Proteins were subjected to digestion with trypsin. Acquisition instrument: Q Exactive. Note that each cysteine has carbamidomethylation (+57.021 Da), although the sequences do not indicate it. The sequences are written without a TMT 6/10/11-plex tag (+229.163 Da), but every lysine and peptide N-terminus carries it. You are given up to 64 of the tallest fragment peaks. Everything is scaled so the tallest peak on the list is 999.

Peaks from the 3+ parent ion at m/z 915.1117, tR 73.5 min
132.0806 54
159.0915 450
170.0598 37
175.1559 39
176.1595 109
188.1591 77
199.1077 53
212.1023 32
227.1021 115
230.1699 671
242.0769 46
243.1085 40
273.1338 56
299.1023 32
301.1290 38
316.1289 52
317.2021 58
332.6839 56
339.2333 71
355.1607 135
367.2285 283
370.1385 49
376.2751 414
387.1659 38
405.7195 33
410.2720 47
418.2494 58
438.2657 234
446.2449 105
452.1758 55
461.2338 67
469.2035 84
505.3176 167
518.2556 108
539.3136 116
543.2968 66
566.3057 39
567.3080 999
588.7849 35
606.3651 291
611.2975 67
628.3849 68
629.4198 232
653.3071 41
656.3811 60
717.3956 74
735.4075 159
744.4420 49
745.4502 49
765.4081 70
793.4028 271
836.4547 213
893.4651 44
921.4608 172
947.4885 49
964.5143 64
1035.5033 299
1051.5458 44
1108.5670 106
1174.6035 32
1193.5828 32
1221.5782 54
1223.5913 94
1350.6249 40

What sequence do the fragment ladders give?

In neutral form, the 3+ precursor at m/z 915.1117 has a mass of 2742.313 Da.

y series from the C-terminal end, starting value H2O + H+ (19.018):
y1 376.2751: +357.2573 = K(+229.16)
y2 505.3176: +129.0425 = E
y3 606.3651: +101.0475 = T
y4 735.4075: +129.0424 = E
y5 836.4547: +101.0472 = T
y6 964.5143: +128.0596 = Q
y7 1051.5458: +87.0315 = S
y8 1108.5670: +57.0212 = G
y9 1223.5913: +115.0243 = D
What is left from the last y ion to MH+: 1519.73 = a gap that this step does not resolve

b series | from N-terminus | start H+ (1.007):
b1 367.2285: +366.2212 = H with the terminal +229.16
b2 438.2657: +71.0372 = A
b3 567.3080: +129.0423 = E
b5 793.4028: +226.0948 = a gap that may be E + P (this step gives no order)
b6 921.4608: +128.0580 = Q
b7 1035.5033: +114.0425 = N
b8 1221.5782: +186.0749 = W
b9 1350.6249: +129.0467 = E

Between the cleavages of b 1350.6249 and y 1223.5913, by the precursor mass: 170.11 = a gap that may be A + V, or G + L/I (this step gives no order)

Reading, N- to C-terminus: HAE<gap 226.0948>QNWE<gap 170.11>DGSQTETEK (unresolved stretches are given as masses).

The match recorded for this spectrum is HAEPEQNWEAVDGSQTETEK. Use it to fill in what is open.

226.0948 Da is PE, whose residues add up to 226.095.
170.11 Da is AV, whose residues add up to 170.106.
The whole peptide comes to 2742.314 Da, against 2742.313 measured.

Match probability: 99%
Explained peaks: 376.2751 = y1; 505.3176 = y2; 606.3651 = y3; 735.4075 = y4; 836.4547 = y5; 964.5143 = y6; 1051.5458 = y7; 1108.5670 = y8; 1223.5913 = y9; 367.2285 = b1; 438.2657 = b2; 567.3080 = b3; 332.6839 = b4^2; 793.4028 = b5; 921.4608 = b6; 461.2338 = b6^2; 1035.5033 = b7; 518.2556 = b7^2; 1221.5782 = b8; 611.2975 = b8^2; 1350.6249 = b9; 717.3956 = y4-18; 947.4885 = y6-17; 339.2333 = a1; 410.2720 = a2; 539.3136 = a3; 765.4081 = a5; 893.4651 = a6; 1193.5828 = a8; 199.1077 = internal EP-28; 227.1021 = internal EP; 243.1085 = internal QN; 273.1338 = internal NW-28; 301.1290 = internal NW; 316.1289 = internal WE; 355.1607 = internal PEQ; 387.1659 = internal WEA; 469.2035 = internal PEQN; 159.0915 = imm. W; 230.1699 = cleaved tag